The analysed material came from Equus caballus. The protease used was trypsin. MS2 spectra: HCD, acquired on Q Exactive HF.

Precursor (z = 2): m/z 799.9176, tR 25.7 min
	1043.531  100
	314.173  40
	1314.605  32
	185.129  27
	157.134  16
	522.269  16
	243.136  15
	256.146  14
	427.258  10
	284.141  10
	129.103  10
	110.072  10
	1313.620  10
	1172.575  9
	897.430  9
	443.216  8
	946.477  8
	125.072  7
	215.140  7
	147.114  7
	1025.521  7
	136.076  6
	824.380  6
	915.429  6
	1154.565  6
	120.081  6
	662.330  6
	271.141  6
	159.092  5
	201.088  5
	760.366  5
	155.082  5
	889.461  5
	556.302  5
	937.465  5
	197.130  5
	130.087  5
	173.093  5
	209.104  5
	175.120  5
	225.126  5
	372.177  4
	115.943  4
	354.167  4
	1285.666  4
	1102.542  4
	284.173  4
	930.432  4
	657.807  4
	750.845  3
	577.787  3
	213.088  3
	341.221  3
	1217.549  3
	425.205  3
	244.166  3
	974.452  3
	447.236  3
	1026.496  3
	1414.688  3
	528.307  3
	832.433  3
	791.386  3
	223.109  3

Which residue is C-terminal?
K = lysine.

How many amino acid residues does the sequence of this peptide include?
Its length is 15 residues.

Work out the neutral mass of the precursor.
Subtract 1.00728 from the m/z and multiply the result by 2: 1597.821 Da.

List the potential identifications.
ALELEPGGGLSQYHK (confidence 99%)

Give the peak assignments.
147.114 = y1 +K, 284.173 = y2 +H, 447.236 = y3 +Y, 662.330 = y5 +SQ, 832.433 = y7 +GL, 889.461 = y8 +G, 946.477 = y9 +G, 1043.531 = y10 +P, 522.269 = y10²⁺, 1172.575 = y11 +E, 1285.666 = y12 +L, 185.129 = b2 +AL, 314.173 = b3 +E, 427.258 = b4 +L, 556.302 = b5 +E, 129.103 = y1-H2O, 130.087 = y1-NH3, 1025.521 = y10-H2O, 1026.496 = y10-NH3, 1154.565 = y11-H2O, 577.787 = y11-H2O²⁺, 157.134 = a2, 528.307 = a5, 155.082 = internal-PG, 215.140 = internal-LE-CO, 225.126 = internal-LE-H2O, 243.136 = internal-LE, 354.167 = internal-ELE-H2O, 372.177 = internal-ELE, 110.072 = immonium H, 136.076 = immonium Y

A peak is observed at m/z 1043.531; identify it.
At m/z 1043.531: y10, corresponding to the last 10 residues (PGGGLSQYHK), charge 1+.

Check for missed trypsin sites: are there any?
No.

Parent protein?
[F-actin]-monooxygenase MICAL1 (MICAL1, F7DYV8), residues 36 to 50.

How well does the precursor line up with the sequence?
The calculated m/z is 799.9123, so the error is +6.6 ppm.